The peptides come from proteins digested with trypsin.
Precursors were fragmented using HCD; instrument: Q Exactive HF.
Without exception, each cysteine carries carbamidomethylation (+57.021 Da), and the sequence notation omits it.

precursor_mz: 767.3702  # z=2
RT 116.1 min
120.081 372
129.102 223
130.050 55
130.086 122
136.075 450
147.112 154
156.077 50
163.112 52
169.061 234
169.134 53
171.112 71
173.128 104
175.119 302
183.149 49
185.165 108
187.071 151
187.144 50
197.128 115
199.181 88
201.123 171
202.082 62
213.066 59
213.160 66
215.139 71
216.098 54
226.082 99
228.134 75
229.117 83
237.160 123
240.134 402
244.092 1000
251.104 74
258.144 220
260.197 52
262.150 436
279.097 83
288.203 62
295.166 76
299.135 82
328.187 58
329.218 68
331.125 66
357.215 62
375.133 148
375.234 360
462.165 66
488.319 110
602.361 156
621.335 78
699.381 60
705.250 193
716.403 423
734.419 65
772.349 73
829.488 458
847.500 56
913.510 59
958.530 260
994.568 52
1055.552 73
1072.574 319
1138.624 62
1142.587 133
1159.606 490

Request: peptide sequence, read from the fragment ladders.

In neutral form, the 2+ precursor at m/z 767.3702 has a mass of 1532.726 Da.

Reading from the C-terminal end, the y series starts at water plus a proton (19.018):
y1 175.119: +156.101 = R
y2 262.150: +87.031 = S
y3 375.234: +113.084 = L/I
y4 488.319: +113.085 = L/I
y5 602.361: +114.042 = N
y6 716.403: +114.042 = N
y7 829.488: +113.085 = L/I
y8 958.530: +129.042 = E
y9 1072.574: +114.044 = N
y10 1159.606: +87.032 = S
MH+ minus the last y ion: 374.13 = unidentified residues

b series, read from the N-terminus, starting from a proton (1.007):
b1 130.050: +129.043 = a mass that would fit E
b2 187.071: +57.021 = G
b3 244.092: +57.021 = G
b4 375.133: +131.041 = M
b5 462.165: +87.032 = S
b7 705.250: +243.085 = possibly D + Q, or E + N, or G + W (order not shown)

These steps get as far as (129.043 Da)GGMSNELNNLLSR, leaving the gaps open. L is written for L/I.

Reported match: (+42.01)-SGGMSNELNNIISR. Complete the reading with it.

(+42.01)-S weighs 129.043, for the gap of 129.043.
The whole peptide comes to 1532.725 Da, against 1532.726 measured.

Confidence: very likely
Interpreted peaks: [(244.092, "b3"), (1159.606, "y10"), (829.488, "y7"), (262.150, "y2"), (716.403, "y6"), (375.234, "y3"), (1072.574, "y9"), (175.119, "y1"), (958.530, "y8"), (169.061, "b2-H2O"), (705.250, "b7"), (201.123, "int IS"), (602.361, "y5"), (187.071, "b2"), (375.133, "b4"), (1142.587, "y10-NH3"), (488.319, "y4"), (173.128, "int IS-CO"), (226.082, "b3-H2O"), (228.134, "int LN"), (1055.552, "y9-NH3"), (462.165, "b5"), (331.125, "int SNE"), (202.082, "int SN"), (699.381, "y6-NH3"), (130.050, "b1"), (216.098, "a3")]